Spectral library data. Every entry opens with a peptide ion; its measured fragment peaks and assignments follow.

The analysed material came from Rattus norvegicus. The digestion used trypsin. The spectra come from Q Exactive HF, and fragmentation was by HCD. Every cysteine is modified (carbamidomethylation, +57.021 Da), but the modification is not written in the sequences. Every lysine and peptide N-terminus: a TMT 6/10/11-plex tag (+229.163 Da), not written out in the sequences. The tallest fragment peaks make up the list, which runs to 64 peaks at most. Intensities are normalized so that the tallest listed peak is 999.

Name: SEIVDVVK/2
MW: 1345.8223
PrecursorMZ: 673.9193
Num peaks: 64
101.072 81
104.053 56
110.072 362
120.081 117
136.076 167
158.093 110
173.150 64
175.119 389
175.156 51
176.160 65
188.160 62
216.665 145
230.171 999 tag ion
244.130 76
248.181 271
289.133 59
304.689 70
317.201 112 b1
349.244 83
376.276 552 y1
377.234 148
434.216 437
446.247 321 b2
473.329 54
475.345 194 y2
487.275 60
519.349 54
531.339 69 a3
547.344 145
559.330 260 b3
574.416 348 y3
602.356 81
603.340 77
616.867 219
641.357 128
645.361 87
646.373 64
658.406 138 b4
664.932 114
689.441 177 y4
710.409 113
773.426 461 b5
788.510 166 y5
797.442 63
799.343 58
850.453 74
872.494 164 b6
901.607 109
902.578 51
912.467 343
922.453 84
932.484 72
969.441 121
971.581 124
1030.625 51
1040.518 92
1116.518 75
1117.665 56
1187.543 91
1188.564 201
1189.687 188
1191.568 138
1192.739 185
1193.669 60
Match probability: 99%